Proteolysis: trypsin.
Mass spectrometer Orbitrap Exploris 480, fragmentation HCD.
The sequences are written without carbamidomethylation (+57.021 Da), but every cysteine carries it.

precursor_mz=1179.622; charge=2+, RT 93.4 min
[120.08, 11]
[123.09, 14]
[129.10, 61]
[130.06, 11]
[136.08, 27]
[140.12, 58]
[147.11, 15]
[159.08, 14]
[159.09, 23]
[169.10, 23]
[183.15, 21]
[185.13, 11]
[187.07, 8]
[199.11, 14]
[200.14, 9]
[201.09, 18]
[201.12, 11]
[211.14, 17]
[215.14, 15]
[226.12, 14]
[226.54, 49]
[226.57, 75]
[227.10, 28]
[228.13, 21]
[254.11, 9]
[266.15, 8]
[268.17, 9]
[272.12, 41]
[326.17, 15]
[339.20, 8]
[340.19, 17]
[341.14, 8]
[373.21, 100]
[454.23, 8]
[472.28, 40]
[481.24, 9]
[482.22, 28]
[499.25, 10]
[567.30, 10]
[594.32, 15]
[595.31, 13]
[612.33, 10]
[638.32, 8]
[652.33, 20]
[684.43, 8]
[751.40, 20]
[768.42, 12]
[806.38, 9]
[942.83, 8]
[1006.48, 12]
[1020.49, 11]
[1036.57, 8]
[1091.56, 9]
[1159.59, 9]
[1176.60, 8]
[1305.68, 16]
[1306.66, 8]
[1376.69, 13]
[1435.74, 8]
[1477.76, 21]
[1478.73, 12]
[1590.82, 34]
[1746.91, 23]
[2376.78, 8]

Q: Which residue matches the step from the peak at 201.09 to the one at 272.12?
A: The separation is 71.03, consistent with alanine (A) at residue mass 71.04.

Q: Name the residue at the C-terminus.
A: Lysine, K.

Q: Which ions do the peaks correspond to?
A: imm F = 120.08, y1-H2O+ = 129.10, y1+ = 147.11, internal-AL = 185.13, internal-PE-CO = 199.11, internal-LN-CO = 200.14, b2+ = 201.09, internal-LT = 215.14, internal-PE = 227.10, internal-LN = 228.13, b3-H2O+ = 254.11, b3+ = 272.12, internal-VPE = 326.17, y3+ = 373.21, y4+ = 472.28, b5-H2O+ = 481.24, b5-NH3+ = 482.22, b5+ = 499.25, b6-H2O+ = 594.32, b6-NH3+ = 595.31, b6+ = 612.33, b7-NH3+ = 652.33, y6+ = 684.43, b8-NH3+ = 751.40, b8+ = 768.42, b11-NH3+ = 1036.57, y10-NH3+ = 1159.59, y10+ = 1176.60, y12+ = 1376.69, y13+ = 1477.76, y14+ = 1590.82, y16+ = 1746.91

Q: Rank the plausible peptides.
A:
#1 EAALNLGVLTAEEFDTLVVPEK, 0.99

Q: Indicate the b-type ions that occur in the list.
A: b2, b3, b5, b6 and b8.

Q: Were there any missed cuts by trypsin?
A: None.

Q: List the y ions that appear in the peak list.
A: y1, y3, y4, y6, y10, y12, y13, y14 and y16.

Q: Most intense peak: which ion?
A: m/z 373.21 = y3+; the last 3 residues (PEK), charge 1+.